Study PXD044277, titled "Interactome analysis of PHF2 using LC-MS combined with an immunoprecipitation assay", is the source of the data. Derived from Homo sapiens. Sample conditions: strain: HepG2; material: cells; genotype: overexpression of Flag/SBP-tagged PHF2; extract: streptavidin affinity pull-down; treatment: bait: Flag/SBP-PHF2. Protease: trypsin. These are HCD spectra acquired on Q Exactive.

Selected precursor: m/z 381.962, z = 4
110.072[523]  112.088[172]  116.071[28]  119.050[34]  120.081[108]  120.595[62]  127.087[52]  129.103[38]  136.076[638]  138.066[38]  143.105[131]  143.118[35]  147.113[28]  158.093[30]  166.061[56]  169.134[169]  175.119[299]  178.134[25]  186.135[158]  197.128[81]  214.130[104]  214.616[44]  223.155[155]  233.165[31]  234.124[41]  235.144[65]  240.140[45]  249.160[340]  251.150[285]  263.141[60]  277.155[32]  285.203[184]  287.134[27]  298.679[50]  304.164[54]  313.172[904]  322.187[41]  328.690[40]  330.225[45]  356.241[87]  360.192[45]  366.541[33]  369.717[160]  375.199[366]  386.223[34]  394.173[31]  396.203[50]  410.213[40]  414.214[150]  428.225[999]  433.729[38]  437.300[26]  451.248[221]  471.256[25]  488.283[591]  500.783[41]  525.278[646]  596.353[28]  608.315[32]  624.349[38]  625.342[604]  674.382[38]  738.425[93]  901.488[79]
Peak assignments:
ion	m/z
y1	175.119
y2	304.164
y3	375.199
y4	488.283
y5	625.342
y5++	313.172
y6	738.425
y6++	369.717
y7	901.488
y7++	451.248
y8++	500.783
y9+++	366.541
b1	214.130
b3	428.225
b3++	214.616
b4	525.278
b4++	263.141
b5	624.349
y1-NH3	158.093
y2-NH3	287.134
y4-NH3	471.256
y5-NH3	608.315
b3-H2O	410.213
a1	186.135
a2	285.203
a5	596.353
internal PV-CO	169.134
internal PV	197.128
internal IH-CO	223.155
internal YI-CO	249.160
internal IH	251.150
internal YI	277.155
internal HLA	322.187
internal PVY	360.192
internal YIH	414.214
imm(H)	110.072
imm(R-NH3)	112.088
imm(Y)	136.076
Possible identities:
1. [Carbamidomethyl]-RVDPVYIHLAER, probability 80%
2. RVD[Carbamidomethyl]PVYIHLAER, probability 5%
The fragments leave the site open.